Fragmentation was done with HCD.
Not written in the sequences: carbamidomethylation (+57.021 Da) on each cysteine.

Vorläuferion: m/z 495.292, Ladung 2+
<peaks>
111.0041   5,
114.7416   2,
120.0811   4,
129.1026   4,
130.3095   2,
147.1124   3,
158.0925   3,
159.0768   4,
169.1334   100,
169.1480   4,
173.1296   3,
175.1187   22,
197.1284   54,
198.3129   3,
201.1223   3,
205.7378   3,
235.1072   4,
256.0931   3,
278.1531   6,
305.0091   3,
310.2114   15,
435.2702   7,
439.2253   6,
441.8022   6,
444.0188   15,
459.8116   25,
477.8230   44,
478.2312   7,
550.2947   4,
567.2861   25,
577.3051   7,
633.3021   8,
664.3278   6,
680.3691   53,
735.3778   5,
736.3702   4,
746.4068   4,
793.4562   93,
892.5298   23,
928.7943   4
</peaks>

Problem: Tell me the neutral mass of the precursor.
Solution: The neutral mass is 988.569 Da, from (m/z − 1.00728) × 2.

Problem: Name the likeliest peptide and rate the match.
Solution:
1. PVLLQTYR (prob. 99%)

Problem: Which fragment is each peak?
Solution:
ion	m/z
y1-NH3	158.0925
a2	169.1334
y1	175.1187
b2	197.1284
b3	310.2114
y3	439.2253
y4	567.2861
y5	680.3691
y6	793.4562
y7	892.5298

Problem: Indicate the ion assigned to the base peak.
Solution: The peak at m/z 169.1334 is assigned to a2, which represents the first 2 residues (PV), charge 1+, minus CO.

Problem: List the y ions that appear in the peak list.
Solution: y1, y3, y4, y5, y6 and y7.

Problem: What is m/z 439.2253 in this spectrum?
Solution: m/z: 439.2253 | Ion: y3 | Description: the last 3 residues (TYR), charge 1+